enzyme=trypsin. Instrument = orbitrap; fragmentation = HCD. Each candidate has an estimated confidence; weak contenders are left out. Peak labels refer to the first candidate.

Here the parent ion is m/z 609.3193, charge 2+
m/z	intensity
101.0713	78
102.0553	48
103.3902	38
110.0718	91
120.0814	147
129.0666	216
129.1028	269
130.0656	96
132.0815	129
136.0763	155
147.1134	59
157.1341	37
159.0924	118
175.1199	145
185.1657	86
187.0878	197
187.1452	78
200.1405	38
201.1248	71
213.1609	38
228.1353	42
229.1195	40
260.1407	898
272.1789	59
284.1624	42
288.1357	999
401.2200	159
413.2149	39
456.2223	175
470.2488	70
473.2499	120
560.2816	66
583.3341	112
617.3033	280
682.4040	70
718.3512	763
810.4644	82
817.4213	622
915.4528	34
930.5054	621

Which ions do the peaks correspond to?
175.1199 = y1 +R | 473.2499 = y5 | 560.2816 = y6 +S | 617.3033 = y7 +G | 718.3512 = y8 +T | 817.4213 = y9 +V | 930.5054 = y10 +L | 288.1357 = b2 +TW | 401.2200 = b3 +L | 456.2223 = y5-NH3 | 260.1407 = a2 | 185.1657 = LV-CO internal | 201.1248 = VT internal | 213.1609 = LV internal | 159.0924 = Imm-W

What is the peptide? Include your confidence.
TWLVTGSPGGSR
How sure: 0.99

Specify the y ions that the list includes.
y1, y5, y6, y7, y8, y9 and y10.

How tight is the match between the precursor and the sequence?
Calculation gives m/z 609.3173, hence an error of +3.3 ppm.